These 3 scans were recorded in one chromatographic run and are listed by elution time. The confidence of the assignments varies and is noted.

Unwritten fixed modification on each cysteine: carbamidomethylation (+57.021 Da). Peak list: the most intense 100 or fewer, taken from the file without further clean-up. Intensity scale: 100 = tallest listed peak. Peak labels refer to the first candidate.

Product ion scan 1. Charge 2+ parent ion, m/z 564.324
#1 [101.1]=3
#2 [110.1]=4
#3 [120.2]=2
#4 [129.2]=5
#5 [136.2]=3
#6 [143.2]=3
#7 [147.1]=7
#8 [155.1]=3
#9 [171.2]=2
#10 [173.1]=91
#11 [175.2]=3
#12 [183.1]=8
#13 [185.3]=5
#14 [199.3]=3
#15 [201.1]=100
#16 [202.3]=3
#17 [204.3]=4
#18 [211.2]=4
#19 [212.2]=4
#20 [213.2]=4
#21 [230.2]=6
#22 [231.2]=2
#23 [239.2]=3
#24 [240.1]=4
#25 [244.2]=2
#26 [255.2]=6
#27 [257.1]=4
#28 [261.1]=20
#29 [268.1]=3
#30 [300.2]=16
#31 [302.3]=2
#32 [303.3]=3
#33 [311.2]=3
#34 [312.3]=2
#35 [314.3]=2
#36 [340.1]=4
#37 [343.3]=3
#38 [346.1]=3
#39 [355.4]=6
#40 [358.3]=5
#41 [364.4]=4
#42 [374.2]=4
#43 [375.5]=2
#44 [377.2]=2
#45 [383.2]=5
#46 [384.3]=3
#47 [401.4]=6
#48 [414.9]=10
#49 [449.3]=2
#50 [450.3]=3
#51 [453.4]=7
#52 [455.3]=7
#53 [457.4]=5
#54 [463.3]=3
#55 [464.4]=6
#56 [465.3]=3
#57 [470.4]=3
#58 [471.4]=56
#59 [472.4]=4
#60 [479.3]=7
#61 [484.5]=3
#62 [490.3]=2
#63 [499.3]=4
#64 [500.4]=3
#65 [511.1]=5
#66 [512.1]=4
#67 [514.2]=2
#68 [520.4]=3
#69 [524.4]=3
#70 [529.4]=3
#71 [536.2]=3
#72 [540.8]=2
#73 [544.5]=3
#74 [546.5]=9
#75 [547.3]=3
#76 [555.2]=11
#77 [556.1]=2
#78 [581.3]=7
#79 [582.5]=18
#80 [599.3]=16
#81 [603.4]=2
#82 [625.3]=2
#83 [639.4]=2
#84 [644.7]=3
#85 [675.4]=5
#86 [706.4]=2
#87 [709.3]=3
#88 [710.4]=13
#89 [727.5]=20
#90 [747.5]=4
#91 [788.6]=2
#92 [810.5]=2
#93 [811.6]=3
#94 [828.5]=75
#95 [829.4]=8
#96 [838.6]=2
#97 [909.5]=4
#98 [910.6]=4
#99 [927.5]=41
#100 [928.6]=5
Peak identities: none
Best candidate: no peptide assigned
Precursor neutral mass: 1126.633 Da

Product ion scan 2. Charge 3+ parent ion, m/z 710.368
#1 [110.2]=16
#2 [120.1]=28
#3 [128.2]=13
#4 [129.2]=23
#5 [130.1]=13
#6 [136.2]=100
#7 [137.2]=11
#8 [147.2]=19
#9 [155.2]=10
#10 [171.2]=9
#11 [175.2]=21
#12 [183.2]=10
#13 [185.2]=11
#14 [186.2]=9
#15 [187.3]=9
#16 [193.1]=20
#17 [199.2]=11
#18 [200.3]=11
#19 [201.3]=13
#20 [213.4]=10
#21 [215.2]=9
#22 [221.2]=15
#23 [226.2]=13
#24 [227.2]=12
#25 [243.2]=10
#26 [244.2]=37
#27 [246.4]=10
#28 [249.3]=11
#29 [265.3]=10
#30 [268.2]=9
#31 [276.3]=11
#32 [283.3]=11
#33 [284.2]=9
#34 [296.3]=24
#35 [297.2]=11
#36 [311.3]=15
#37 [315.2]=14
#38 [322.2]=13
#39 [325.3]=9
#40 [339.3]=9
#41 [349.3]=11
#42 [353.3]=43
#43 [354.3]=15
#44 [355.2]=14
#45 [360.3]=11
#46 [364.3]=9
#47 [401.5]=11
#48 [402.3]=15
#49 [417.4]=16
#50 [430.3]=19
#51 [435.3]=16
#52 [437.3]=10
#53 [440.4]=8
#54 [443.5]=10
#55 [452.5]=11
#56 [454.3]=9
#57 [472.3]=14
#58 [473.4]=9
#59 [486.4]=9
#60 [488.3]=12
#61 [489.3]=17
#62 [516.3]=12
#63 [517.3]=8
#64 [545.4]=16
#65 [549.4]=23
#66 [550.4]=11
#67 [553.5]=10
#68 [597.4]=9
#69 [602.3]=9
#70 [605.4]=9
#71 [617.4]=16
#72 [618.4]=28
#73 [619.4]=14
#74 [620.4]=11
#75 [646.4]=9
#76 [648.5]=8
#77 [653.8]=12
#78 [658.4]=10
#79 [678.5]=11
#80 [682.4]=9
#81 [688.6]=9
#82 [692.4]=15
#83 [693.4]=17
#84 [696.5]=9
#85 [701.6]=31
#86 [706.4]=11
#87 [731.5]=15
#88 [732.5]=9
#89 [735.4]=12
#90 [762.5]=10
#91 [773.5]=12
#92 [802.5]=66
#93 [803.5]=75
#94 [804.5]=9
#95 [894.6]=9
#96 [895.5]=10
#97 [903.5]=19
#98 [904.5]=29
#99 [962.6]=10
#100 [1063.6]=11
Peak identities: none
Best candidate: not identified
Precursor neutral mass: 2128.082 Da

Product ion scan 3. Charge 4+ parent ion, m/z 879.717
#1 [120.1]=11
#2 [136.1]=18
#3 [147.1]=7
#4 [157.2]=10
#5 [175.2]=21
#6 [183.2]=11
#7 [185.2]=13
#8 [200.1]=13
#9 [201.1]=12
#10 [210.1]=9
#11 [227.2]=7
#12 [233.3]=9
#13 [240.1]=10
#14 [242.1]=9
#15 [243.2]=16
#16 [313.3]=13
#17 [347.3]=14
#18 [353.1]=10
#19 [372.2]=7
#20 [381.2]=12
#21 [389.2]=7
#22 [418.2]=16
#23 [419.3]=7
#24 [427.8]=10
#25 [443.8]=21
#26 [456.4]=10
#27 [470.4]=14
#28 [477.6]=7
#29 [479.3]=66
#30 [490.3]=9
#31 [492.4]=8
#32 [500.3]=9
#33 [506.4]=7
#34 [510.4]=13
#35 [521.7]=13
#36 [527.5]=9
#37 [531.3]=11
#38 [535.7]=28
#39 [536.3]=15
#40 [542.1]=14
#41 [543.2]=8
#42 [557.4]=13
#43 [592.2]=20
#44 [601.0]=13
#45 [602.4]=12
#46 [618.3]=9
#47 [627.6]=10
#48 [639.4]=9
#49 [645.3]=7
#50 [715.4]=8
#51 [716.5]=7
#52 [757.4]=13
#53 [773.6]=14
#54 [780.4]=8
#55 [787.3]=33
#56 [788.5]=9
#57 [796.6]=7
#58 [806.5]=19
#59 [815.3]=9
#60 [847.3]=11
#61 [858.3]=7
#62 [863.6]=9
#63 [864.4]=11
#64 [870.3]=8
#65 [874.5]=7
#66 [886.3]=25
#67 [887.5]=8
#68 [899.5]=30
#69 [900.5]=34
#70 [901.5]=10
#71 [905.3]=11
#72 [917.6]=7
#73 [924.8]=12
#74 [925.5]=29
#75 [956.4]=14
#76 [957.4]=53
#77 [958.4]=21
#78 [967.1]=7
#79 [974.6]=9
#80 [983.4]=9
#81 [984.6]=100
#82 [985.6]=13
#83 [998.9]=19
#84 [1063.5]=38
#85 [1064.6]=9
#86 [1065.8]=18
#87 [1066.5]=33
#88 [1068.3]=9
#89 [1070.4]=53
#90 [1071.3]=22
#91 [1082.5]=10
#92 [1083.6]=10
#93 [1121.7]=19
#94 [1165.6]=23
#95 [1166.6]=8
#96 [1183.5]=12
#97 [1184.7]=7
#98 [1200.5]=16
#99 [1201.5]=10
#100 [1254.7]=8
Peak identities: none
Best candidate: unidentified
Precursor neutral mass: 3514.839 Da

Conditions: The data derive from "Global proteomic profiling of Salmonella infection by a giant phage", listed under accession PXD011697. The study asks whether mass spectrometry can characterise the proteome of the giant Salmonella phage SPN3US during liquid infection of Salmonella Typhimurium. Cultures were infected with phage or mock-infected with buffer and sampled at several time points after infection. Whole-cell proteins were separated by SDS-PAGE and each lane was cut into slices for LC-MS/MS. Sample details: organism: Salmonella enterica serovar Typhimurium; material: cells; medium: M9CA medium with glucose. Protease: trypsin. Data were collected on Orbitrap Fusion Lumos. Expect fragment mass errors of up to 0.5 m/z.